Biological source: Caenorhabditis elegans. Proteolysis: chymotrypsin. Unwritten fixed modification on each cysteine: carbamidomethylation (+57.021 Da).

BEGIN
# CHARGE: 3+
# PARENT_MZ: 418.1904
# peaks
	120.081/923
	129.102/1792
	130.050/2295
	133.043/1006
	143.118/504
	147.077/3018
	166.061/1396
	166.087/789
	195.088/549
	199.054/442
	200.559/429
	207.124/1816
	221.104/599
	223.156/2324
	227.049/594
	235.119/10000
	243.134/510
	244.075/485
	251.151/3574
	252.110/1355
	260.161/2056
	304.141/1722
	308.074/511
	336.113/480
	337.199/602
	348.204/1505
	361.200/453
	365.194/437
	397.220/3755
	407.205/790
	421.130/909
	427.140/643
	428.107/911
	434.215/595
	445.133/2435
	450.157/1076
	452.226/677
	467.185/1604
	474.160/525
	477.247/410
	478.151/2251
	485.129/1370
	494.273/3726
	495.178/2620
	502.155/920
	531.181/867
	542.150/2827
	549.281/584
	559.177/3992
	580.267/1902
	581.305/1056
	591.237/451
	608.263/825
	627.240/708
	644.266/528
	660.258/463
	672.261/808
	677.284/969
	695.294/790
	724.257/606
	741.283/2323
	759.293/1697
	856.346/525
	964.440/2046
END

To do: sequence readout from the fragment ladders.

Precursor m/z 418.1904, charge 3+, neutral mass 1251.549 Da.

y series from the C-terminal end, starting value H2O + H+ (19.018):
y1 147.077: +128.059 = Q
y2 260.161: +113.084 = L/I
y3 397.220: +137.059 = H
y4 494.273: +97.053 = P
y5 581.305: +87.032 = S
Interval from the last y ion to the full peptide (MH+): 671.25 = an unassigned stretch

b-ion ladder, read starting at the N-terminus, from a single proton (1.007):
b2 308.074: +307.067 = a gap, perhaps C(+57.02) + M(+15.99)
b3 445.133: +137.059 = H
b4 502.155: +57.022 = G
b5 559.177: +57.022 = G
b6 672.261: +113.084 = L/I
b7 759.293: +87.032 = S
b8 856.346: +97.053 = P
Step from the last b ion to MH+ less water: 378.20 = an unassigned stretch

Combined: <gap 307.067>HGGLSPHLQ. These steps give only the mass of each gap. Each L may be isoleucine.

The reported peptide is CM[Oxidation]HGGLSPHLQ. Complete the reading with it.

307.067 Da is C[Carbamidomethyl]M[Oxidation], whose residues add up to 307.066.
Calculated mass 1251.549 Da; observed 1251.549 Da.

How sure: 99%
Peak assignments:
130.050	y1-17
133.043	a1
147.077	y1
243.134	y2-17
244.075	b2-64
252.110	internal HGG
260.161	y2
308.074	b2
348.204	internal PHL
365.194	internal HGGL
397.220	y3
445.133	b3
474.160	a4
477.247	y4-17
494.273	y4
495.178	b5-64
502.155	b4
531.181	a5
559.177	b5
581.305	y5
608.263	b6-64
644.266	a6
672.261	b6
695.294	b7-64
741.283	b7-18
759.293	b7
856.346	b8